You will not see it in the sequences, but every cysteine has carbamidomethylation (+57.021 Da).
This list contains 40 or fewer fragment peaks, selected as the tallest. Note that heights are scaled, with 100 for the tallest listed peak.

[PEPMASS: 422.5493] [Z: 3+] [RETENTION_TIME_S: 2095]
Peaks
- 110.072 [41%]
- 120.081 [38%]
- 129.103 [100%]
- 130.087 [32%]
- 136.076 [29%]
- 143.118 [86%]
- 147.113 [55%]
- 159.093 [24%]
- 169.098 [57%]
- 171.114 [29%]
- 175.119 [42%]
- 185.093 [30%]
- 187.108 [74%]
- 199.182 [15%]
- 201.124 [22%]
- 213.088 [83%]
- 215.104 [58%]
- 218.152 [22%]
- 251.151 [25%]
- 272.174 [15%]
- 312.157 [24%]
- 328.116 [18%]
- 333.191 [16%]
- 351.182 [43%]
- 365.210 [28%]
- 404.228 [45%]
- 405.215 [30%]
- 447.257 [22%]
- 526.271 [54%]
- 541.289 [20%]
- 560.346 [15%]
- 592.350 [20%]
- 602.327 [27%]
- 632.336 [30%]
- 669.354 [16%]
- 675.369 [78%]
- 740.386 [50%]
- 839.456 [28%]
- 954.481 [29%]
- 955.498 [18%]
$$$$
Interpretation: VDPDVAQHWAK (secure, 99%)
Mods: none | Error: +4.8 ppm | Explained intensity: 66% | Backbone bonds with an ion: 9 of 10 | Observed mass: 1264.626 Da | Residues whose order the peaks leave open: V1-D2
Marked peaks: 110.072 = imm. H; 129.103 = y1-H2O; 130.087 = y1-NH3; 143.118 = VA-CO internal; 147.113 = y1; 159.093 = imm. W; 171.114 = VA internal; 185.093 = DP-CO internal; 187.108 = a2; 201.124 = y2-NH3; 213.088 = DP internal; 215.104 = b2; 218.152 = y2; 312.157 = b3; 328.116 = DPD internal; 351.182 = y9+++; 404.228 = y3; 526.271 = y9++; 541.289 = y4; 669.354 = y5; 740.386 = y6; 839.456 = y7; 954.481 = y8

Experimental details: This sample is of Homo sapiens origin. Enzyme used for proteolysis: trypsin. Spectra were acquired by HCD fragmentation.